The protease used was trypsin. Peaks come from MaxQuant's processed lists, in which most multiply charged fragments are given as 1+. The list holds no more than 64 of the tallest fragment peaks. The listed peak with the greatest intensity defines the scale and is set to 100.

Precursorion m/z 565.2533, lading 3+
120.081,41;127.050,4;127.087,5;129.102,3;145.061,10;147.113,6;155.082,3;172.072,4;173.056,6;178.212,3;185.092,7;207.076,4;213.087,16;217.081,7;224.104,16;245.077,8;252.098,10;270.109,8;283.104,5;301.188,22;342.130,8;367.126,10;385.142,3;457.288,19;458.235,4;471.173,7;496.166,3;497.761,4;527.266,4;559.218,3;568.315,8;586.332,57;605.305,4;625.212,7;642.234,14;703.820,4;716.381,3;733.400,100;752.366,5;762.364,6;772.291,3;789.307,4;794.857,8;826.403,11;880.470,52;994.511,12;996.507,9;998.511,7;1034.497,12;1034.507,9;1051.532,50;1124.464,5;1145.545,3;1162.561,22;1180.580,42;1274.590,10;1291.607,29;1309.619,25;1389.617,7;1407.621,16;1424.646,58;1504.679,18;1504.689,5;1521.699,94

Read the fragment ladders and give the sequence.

Precursor at m/z 565.2533 and 3+, hence neutral mass 1692.738 Da.

y ladder, starting at 19.018 for water plus a proton, read from the C-terminus:
y1 147.113: +128.095 = K
y3 301.188: +154.075 = a gap consistent with G + P
y4 457.288: +156.100 = R
y5 586.332: +129.044 = E
y6 733.400: +147.068 = F
y7 880.470: +147.070 = F
y8 994.511: +114.041 = N
y9 1051.532: +57.021 = G
y10 1180.580: +129.048 = E
y11 1309.619: +129.039 = E
y12 1424.646: +115.027 = D
y13 1521.699: +97.053 = P
From the last y ion to the intact peptide (MH+): 172.05 = a gap consistent with D + G

b series, read from the N-terminus, starting from a proton (1.007):
b2 173.056: +172.049 = a gap consistent with D + G
b3 270.109: +97.053 = P

Reading, N- to C-terminus: <172.049>PDEEGNFFER<154.075>K (unresolved stretches are given as masses).

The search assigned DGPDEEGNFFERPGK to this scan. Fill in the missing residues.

172.049 = DG (calculated 172.048)
154.075 = PG (calculated 154.074)
Whole peptide: calculated 1692.738 Da, measured 1692.738.

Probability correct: 0.99
Interpreted peaks:
F immonium: 120.081
GP-CO internal: 127.087
y1-H2O: 129.102
a2: 145.061
y1: 147.113
GP internal: 155.082
GN internal: 172.072
b2: 173.056
PD-CO internal: 185.092
PD internal: 213.087
DE-CO internal: 217.081
DE internal: 245.077
b3-H2O: 252.098
b3: 270.109
y3: 301.188
PDE internal: 342.130
b4-H2O: 367.126
y4: 457.288
PDEE internal: 471.173
b5-H2O: 496.166
y8++: 497.761
y5-H2O: 568.315
y5: 586.332
b6-H2O: 625.212
PDEEGN internal: 642.234
y12-H2O++: 703.820
y6: 733.400
y7: 880.470
y8: 994.511
y9-NH3: 1034.507
y9: 1051.532
y10-H2O: 1162.561
y10: 1180.580
y11-H2O: 1291.607
y11: 1309.619
y12-NH3: 1407.621
y12: 1424.646
y13-NH3: 1504.679
y13: 1521.699